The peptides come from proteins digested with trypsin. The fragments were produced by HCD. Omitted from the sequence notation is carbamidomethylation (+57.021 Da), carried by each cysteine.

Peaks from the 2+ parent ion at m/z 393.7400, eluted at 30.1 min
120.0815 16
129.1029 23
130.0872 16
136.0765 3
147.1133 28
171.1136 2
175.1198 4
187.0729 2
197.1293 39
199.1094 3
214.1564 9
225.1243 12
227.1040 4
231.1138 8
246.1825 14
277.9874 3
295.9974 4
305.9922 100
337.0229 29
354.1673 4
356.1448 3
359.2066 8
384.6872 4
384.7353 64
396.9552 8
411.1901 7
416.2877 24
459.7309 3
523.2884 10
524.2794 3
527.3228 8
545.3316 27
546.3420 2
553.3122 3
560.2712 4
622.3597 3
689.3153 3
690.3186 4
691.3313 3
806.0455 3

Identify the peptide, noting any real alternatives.
- QIEGLVK [0.99]

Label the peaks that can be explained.
129.1029  y1-H2O
130.0872  y1-NH3
147.1133  y1
171.1136  internal GL
187.0729  internal EG
214.1564  a2
225.1243  b2-NH3
246.1825  y2
354.1673  b3-NH3
384.7353  prec-H2O 2+
411.1901  b4-NH3
416.2877  y4
523.2884  b5-H2O
524.2794  b5-NH3
527.3228  y5-H2O
545.3316  y5
622.3597  b6-H2O

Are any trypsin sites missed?
The peptide contains none.